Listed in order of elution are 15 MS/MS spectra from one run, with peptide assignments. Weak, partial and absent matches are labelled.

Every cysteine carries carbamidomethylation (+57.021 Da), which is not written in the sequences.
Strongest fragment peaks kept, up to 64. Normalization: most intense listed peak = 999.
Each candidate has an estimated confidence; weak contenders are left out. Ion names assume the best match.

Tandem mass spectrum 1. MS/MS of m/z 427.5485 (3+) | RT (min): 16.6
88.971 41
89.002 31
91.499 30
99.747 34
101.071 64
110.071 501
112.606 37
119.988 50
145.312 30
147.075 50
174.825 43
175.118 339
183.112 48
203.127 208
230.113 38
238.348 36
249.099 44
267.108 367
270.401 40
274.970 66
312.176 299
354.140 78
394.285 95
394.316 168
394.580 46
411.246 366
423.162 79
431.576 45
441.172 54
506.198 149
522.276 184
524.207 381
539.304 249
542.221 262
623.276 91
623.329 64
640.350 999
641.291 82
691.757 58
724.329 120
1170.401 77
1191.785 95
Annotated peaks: 175.118 = y1; 312.176 = y2; 411.246 = y3; 539.304 = y4; 640.350 = y5; 267.108 = b2; 354.140 = b3; 441.172 = b4; 542.221 = b5; 641.291 = b6; 522.276 = y4-NH3; 623.329 = y5-NH3; 249.099 = b2-H2O; 423.162 = b4-H2O; 524.207 = b5-H2O; 623.276 = b6-H2O; 724.329 = b7-H2O; 230.113 = int TQ; 101.071 = imm(Q); 110.071 = imm(H)
First choice: HESSTVTQVHR, 99%
Chemical formula: C52H85N19O19
Calculated mass: 1279.6269 Da
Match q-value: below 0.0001
Source protein: Ras-related protein Rab-13 (Q26554)

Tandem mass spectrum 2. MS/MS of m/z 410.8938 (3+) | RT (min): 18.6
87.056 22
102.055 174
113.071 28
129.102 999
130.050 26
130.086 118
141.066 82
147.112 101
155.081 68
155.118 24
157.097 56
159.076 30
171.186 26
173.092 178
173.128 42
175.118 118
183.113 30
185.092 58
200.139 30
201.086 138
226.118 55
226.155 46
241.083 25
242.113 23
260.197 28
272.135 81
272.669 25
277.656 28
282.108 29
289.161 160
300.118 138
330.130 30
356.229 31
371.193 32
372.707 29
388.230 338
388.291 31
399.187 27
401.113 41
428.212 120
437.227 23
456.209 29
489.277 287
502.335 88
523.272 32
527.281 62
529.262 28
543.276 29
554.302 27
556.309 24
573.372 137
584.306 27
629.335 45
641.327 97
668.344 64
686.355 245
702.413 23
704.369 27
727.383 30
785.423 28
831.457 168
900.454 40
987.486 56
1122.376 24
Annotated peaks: 147.112 = y1; 260.197 = y2; 388.291 = y3; 502.335 = y4; 573.372 = y5; 702.413 = y6; 831.457 = y7; 200.139 = b2; 529.262 = b5; 129.102 = y1-H2O; 130.086 = y1-NH3; 183.113 = b2-NH3; 87.056 = imm(N); 102.055 = imm(E)
First choice: AKAEEEANKLK, 90%
Chemical formula: C52H91N15O19
Calculated mass: 1229.6616 Da
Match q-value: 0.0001
Source protein: Putative p30 dbc protein (G4VSY1)

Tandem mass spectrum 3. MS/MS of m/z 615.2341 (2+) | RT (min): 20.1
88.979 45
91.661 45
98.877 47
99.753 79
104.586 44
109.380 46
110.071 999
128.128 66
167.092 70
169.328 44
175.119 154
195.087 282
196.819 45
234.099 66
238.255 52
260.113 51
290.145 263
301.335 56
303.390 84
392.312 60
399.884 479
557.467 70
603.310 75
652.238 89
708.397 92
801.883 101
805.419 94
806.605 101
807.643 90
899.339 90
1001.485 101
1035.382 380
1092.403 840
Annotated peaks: 175.119 = y1; 290.145 = y2; 652.238 = y5; 1035.382 = y8; 1092.403 = y9; 195.087 = b2; 234.099 = b3-H2O; 167.092 = a2; 110.071 = imm(H)
First choice: HGGYYSCDDR, 99%
Chemical formula: C50H68N16O19S
Calculated mass: 1228.4567 Da
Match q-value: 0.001
Source protein: alpha-L-fucosidase (A0A3Q0KP50)

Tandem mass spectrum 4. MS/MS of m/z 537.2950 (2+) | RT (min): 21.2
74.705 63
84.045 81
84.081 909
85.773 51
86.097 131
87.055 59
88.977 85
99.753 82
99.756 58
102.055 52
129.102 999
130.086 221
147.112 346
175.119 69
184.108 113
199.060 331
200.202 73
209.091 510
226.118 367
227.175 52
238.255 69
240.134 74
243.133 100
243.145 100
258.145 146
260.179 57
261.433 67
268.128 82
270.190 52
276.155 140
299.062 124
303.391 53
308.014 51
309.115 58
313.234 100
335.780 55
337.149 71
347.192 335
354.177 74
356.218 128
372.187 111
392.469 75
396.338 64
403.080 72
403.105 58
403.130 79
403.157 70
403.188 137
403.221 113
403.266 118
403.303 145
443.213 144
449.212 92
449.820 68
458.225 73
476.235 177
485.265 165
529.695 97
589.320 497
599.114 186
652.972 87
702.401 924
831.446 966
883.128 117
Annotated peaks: 147.112 = y1; 276.155 = y2; 347.192 = y3; 476.235 = y4; 589.320 = y5; 702.401 = y6; 831.446 = y7; 243.145 = b2; 372.187 = b3; 129.102 = y1-H2O; 130.086 = y1-NH3; 258.145 = y2-H2O; 458.225 = y4-H2O; 226.118 = b2-NH3; 354.177 = b3-H2O; 87.055 = a1; 227.175 = int II; 243.133 = int EI; 356.218 = int EII; 443.213 = int IEAE; 84.045 = imm(E-H2O); 84.081 = imm(K-NH3); 86.097 = imm(L/I); 102.055 = imm(E)
First choice: NKEIIEAEK, 99%
Chemical formula: C46H80N12O17
Calculated mass: 1072.5764 Da
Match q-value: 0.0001
Source protein: Putative programmed cell death 6-interacting protein (A0A3Q0KIV9)

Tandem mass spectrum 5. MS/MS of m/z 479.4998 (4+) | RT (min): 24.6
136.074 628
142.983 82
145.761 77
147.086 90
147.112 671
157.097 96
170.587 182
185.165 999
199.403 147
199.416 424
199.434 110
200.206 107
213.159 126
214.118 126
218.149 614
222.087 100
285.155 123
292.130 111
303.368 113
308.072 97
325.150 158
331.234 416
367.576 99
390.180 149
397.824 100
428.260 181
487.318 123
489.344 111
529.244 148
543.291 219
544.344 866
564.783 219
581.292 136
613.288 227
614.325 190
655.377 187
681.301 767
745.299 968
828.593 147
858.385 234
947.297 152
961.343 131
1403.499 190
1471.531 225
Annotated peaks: 147.112 = y1; 218.149 = y2; 331.234 = y3; 487.318 = y5; 544.344 = y6; 529.244 = b8(2+); 655.377 = y7-NH3; 613.288 = b10-H2O(2+); 214.118 = int GGV
First choice: M(ox)REEQNRPVSQGGVIAK, 90%
Chemical formula: C78H135N27O27S
Calculated mass: 1913.9741 Da
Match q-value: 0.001
Source protein: Secretory carrier-associated membrane protein (G4VH48)

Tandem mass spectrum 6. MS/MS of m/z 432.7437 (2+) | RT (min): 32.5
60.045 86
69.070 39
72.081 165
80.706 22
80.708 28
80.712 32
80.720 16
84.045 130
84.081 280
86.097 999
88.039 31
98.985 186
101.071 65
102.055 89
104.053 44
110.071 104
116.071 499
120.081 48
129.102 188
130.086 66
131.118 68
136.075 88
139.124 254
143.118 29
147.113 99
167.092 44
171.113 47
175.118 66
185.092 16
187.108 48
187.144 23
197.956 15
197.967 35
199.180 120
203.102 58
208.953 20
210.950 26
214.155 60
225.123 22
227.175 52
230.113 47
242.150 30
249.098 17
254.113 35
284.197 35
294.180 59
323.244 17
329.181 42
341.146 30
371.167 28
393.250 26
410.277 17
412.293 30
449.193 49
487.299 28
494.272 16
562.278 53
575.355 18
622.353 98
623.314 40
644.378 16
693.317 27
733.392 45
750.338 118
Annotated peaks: 116.071 = y1; 203.102 = y2; 412.293 = b4; 575.355 = b5; 185.092 = y2-H2O; 323.244 = b3-H2O; 644.378 = b6-H2O; 284.197 = int LVA; 60.045 = imm(S); 72.081 = imm(V); 84.081 = imm(K-NH3); 86.097 = imm(L/I); 136.075 = imm(Y)
First choice: KLVAYSSP, 99%
Chemical formula: C40H65N9O12
Calculated mass: 863.4753 Da
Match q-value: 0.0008
Likely interfering peptide: IGMLCNR, 2+, precursor 432.21. Ions: 171.113 = b2; 175.118 = y1; 449.193 = y3; 562.278 = y4; 693.317 = y5; 750.338 = y6

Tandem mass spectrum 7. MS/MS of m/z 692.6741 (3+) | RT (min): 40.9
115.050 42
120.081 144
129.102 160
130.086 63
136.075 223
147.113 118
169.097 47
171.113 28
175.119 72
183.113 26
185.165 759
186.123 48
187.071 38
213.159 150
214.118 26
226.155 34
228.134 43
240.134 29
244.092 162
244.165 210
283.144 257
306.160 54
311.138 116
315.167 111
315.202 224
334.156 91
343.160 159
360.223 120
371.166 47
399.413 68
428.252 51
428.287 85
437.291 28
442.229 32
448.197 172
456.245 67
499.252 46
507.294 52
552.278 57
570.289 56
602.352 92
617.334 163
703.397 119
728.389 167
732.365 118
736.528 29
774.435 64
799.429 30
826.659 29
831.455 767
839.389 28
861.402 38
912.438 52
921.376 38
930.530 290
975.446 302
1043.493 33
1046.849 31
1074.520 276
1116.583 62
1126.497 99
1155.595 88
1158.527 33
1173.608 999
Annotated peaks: 147.113 = y1; 315.202 = y3; 728.389 = y8; 799.429 = y9; 921.376 = b9; 129.102 = y1-H2O; 130.086 = y1-NH3; 183.113 = b2-H2O
First choice: LSSM(ox)PSACAVVSAAPSSAAPAK, 55% / something unlisted, 45%
Likely interfering peptide: VIGGEVGATSSLAPK, 2+, precursor 693.38. Ions: 213.159 = b2; 244.165 = y2; 428.287 = y4; 456.245 = b5; 602.352 = y6; 703.397 = y7; 774.435 = y8; 831.455 = y9; 1116.583 = y12; 1173.608 = y13

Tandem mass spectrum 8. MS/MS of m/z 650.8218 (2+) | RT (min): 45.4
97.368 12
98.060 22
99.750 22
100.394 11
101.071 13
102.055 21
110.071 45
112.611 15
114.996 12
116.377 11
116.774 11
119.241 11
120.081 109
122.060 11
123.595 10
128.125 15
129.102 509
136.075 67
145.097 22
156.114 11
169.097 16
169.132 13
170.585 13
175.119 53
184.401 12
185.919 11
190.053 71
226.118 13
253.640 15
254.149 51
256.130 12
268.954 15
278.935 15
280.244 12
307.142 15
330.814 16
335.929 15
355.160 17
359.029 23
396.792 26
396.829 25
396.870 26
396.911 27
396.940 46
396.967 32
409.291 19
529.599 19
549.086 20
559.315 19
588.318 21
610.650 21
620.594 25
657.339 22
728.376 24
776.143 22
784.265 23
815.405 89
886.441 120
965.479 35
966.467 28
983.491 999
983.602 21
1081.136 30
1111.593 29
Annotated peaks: 175.119 = y1; 657.339 = y5; 728.376 = y6; 815.405 = y7; 886.441 = y8; 983.491 = y9; 1111.593 = y10; 190.053 = b1; 965.479 = y9-H2O; 966.467 = y9-NH3; 254.149 = b2-CH4SO; 169.097 = int PA; 256.130 = int PAS; 120.081 = imm(F)
First choice: (ac)-M(ox)KPASAFTSFR, 99%
Chemical formula: C58H89N15O17S
Calculated mass: 1299.6282 Da
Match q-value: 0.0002
Source protein: Dynactin subunit 6 (A0A3Q0KM93)

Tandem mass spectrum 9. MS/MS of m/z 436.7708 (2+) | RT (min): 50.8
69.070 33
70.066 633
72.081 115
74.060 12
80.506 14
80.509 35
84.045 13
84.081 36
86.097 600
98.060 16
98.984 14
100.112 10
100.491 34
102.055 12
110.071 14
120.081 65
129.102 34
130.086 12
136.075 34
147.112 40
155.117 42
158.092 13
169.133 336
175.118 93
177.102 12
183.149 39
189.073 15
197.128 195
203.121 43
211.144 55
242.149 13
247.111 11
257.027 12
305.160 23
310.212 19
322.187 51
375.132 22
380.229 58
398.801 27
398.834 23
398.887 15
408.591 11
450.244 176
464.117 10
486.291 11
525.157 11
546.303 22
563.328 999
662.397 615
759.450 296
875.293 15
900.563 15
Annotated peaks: 175.118 = y1; 322.187 = y2; 450.244 = y3; 563.328 = y4; 662.397 = y5; 759.450 = y6; 380.229 = y6(2+); 211.144 = b2; 310.212 = b3; 158.092 = y1-NH3; 305.160 = y2-NH3; 546.303 = y4-NH3; 183.149 = a2; 169.133 = int PV-CO; 197.128 = int PV; 242.149 = int IQ; 70.066 = imm(P); 72.081 = imm(V); 84.045 = imm(Q-NH3); 86.097 = imm(L/I); 120.081 = imm(F)
First choice: IPVIQFR, 99%
Chemical formula: C42H69N11O9
Calculated mass: 871.5280 Da
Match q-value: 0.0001

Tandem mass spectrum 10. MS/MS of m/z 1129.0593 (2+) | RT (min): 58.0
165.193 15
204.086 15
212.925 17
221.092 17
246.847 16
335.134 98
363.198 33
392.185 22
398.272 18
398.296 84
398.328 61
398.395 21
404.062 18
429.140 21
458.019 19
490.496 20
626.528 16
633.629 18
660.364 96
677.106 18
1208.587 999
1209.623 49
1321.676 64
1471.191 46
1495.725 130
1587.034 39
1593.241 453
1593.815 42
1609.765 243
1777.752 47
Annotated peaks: 363.198 = y3; 660.364 = y6; 1208.587 = y11; 1321.676 = y12; 1495.725 = y14; 1609.765 = y15; 221.092 = b2; 335.134 = b3
First choice: YGNLSLNSSLPSSNYPSISTR, 90%
Chemical formula: C97H153N27O35
Calculated mass: 2256.1022 Da
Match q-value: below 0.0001
Source protein: Myb-like protein AA (A0A3Q0KHX9)

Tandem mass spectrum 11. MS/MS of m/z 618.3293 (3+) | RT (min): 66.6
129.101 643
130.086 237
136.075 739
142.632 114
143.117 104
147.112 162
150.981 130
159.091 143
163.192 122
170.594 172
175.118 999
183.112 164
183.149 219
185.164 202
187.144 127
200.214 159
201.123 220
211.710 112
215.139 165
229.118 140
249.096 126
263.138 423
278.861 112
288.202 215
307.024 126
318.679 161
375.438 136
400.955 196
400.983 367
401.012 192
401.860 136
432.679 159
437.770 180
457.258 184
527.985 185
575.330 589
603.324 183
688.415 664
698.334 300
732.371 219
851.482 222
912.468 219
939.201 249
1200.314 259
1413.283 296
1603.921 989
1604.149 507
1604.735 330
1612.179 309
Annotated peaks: 175.118 = y1; 288.202 = y2; 575.330 = y4; 688.415 = y5; 851.482 = y6; 457.258 = y3-NH3; 136.075 = imm(Y); 159.091 = imm(W)
First choice: KLQETVSSEYITWLR, 90%
Chemical formula: C84H133N21O26
Calculated mass: 1851.9731 Da
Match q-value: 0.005

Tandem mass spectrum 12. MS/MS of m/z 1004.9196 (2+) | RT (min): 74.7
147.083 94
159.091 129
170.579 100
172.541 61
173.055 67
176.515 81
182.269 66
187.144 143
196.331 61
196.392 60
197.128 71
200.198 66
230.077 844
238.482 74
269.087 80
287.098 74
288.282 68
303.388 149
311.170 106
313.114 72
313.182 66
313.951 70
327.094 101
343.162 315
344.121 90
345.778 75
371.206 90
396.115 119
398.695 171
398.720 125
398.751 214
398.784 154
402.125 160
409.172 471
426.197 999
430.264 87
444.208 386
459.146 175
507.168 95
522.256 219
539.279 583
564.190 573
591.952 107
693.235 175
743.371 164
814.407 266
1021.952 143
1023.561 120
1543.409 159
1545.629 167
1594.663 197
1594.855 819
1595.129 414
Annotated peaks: 507.168 = y5; 564.190 = y6; 693.235 = y7; 230.077 = b2; 343.162 = b3; 444.208 = b4; 743.371 = b6; 814.407 = b7; 426.197 = b4-H2O; 539.279 = b5-H2O; 173.055 = int GD; 287.098 = int DGN; 344.121 = int GDGN; 371.206 = int LWA; 402.125 = int DGND; 159.091 = imm(W)
First choice: DNLTLWASDQTAEGDGNDS, 90%
Chemical formula: C81H121N23O37
Calculated mass: 2007.8294 Da
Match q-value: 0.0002
Source protein: 14-3-3 protein, putative (G4LUI7)

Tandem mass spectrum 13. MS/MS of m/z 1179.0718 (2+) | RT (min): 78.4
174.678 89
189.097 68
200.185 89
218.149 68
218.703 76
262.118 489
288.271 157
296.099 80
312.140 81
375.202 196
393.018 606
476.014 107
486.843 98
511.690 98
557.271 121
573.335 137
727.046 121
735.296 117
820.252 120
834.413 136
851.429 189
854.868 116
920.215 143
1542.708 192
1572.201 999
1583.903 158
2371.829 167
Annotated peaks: 218.149 = y2; 573.335 = y5; 851.429 = y7; 1542.708 = y13; 262.118 = b2; 375.202 = b3; 557.271 = b5-NH3
First choice: FNLQAQLTSLQM(ox)DYDNLQAK, 90%
Chemical formula: C102H161N27O35S
Calculated mass: 2356.1369 Da
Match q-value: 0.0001

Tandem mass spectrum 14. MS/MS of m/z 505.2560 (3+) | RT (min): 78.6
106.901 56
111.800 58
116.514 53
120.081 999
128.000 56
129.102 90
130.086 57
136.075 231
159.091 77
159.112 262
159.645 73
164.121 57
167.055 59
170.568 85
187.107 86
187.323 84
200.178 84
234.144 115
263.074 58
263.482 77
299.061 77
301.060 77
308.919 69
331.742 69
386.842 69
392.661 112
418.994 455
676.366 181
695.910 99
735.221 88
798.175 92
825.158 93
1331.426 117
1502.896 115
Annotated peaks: 234.144 = y2; 676.366 = y6; 187.107 = b2; 129.102 = y1-H2O; 130.086 = y1-NH3; 159.112 = a2; 120.081 = imm(F)
First choice: SVEDFLFPTIMSK, 90%
Chemical formula: C70H108N14O21S
Calculated mass: 1512.7534 Da
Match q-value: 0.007

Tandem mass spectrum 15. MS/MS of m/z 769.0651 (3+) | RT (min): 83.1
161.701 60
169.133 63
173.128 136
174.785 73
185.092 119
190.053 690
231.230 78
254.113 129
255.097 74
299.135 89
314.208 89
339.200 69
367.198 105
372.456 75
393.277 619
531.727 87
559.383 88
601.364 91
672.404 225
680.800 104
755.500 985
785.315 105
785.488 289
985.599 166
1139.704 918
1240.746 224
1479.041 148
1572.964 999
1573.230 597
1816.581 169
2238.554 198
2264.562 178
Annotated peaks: 559.383 = y5; 755.500 = y7; 1139.704 = y11; 1240.746 = y12; 190.053 = b1; 255.097 = b2-CH4SO; 314.208 = int LSL
First choice: (ac)-M(ox)ETSENTTITPSSIPVLSLVK, 90%
Chemical formula: C99H169N23O37S
Calculated mass: 2304.1770 Da
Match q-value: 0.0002
Source protein: Signal recognition particle subunit SRP68 (G4VPU6)

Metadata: Sample species: Schistosoma mansoni. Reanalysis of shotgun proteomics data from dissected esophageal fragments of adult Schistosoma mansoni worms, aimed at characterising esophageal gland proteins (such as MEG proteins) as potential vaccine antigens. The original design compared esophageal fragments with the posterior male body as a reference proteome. Sample conditions: material: esophageal fragment of adult worm; time: adult, 45 days after mouse infection. Digestion of the proteins employed trypsin. The spectra were recorded on Q Exactive HF.